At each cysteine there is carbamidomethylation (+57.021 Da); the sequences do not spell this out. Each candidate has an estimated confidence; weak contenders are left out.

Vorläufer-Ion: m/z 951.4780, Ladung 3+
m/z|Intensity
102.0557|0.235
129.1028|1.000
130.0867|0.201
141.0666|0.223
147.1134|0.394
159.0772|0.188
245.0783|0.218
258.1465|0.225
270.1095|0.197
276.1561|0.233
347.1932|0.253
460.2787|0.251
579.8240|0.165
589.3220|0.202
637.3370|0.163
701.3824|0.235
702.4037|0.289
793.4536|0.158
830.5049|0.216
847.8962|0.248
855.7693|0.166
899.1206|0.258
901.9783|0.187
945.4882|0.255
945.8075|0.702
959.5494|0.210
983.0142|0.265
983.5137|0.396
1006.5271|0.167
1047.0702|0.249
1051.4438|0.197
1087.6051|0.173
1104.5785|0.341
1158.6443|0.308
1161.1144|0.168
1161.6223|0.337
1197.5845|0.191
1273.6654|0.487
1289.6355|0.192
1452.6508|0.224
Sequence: GTEDELDKYSEALKDAQEKLELAEK 0.99
Calculated mass: 2851.3975 Da; Matched intensity: 87%; Residues the ladder does not order: G1-T2, D4-E5, Y9-E11, A12-L13
Ion assignments: 102.06 -> immonium E | 129.10 -> y1-18 | 130.09 -> y1-17 | 141.07 -> b2-18 | 147.11 -> y1 | 159.08 -> b2 | 245.08 -> int(ED) | 258.15 -> y2-18 | 270.11 -> b3-18 | 276.16 -> y2 | 347.19 -> y3 | 460.28 -> y4 | 579.82 -> y10^2+ | 589.32 -> y5 | 637.34 -> y11^2+ | 701.38 -> y12^2+ | 702.40 -> y6 | 793.45 -> y14^2+ | 830.50 -> y7 | 847.90 -> b15^2+ | 855.77 -> y22^3+ | 945.49 -> parent-18^3+ | 945.81 -> parent-17^3+ | 959.55 -> y8 | 983.01 -> y17^2+ | 983.51 -> y17^2+ 13C | 1047.07 -> y18^2+ | 1087.61 -> y9 | 1104.58 -> y19^2+ | 1158.64 -> y10 | 1161.11 -> y20^2+ | 1161.62 -> y20^2+ 13C | 1273.67 -> y11

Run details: The analysed material came from Homo sapiens. Recorded for this sample: material: cell line; strain: IOSE397. Proteolytic enzyme: trypsin. Note that fragmentation was by HCD.